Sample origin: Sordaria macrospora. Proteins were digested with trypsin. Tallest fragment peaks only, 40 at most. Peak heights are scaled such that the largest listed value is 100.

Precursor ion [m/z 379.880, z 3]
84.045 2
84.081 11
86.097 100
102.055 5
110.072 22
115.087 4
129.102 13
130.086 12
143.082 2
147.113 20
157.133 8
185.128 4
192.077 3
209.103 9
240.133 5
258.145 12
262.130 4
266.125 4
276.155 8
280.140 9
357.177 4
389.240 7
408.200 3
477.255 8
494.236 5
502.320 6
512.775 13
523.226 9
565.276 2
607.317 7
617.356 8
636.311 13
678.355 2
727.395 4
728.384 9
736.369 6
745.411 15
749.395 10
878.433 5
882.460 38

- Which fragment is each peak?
  147.113: y1 +K, 276.155: y2 +E, 389.240: y3 +L, 502.320: y4 +L, 617.356: y5 +D, 745.411: y6 +Q, 882.460: y7 +H, 477.255: y8^2 +A, 512.775: y9^2 +A, 185.128: b2 +IA, 636.311: b6, 749.395: b7 +L, 129.102: y1-H2O, 130.086: y1-NH3, 258.145: y2-H2O, 727.395: y6-H2O, 728.384: y6-NH3, 157.133: a2, 115.087: int. AA-CO, 143.082: int. AA, 209.103: int. AH, 266.125: int. HQ, 280.140: int. AAH, 357.177: int. QDL, 408.200: int. AAHQ, 494.236: int. HQDL, 84.045: imm(E-H2O), 84.081: imm(K-NH3), 86.097: imm(L/I), 102.055: imm(E), 110.072: imm(H)

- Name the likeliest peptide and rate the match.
  IAAHQDLLEK (confidence 0.99)

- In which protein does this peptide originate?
  PCI domain-containing protein (SMACR_06143, A0A8S8ZEF2), residues 159 to 168.

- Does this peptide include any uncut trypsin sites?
  Count: 0.

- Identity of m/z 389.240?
  The ion at m/z 389.240 is y3, corresponding to the last 3 residues (LEK), charge 1+.

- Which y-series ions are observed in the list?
  y1, y2, y3, y4, y5, y6, y7, y8 and y9.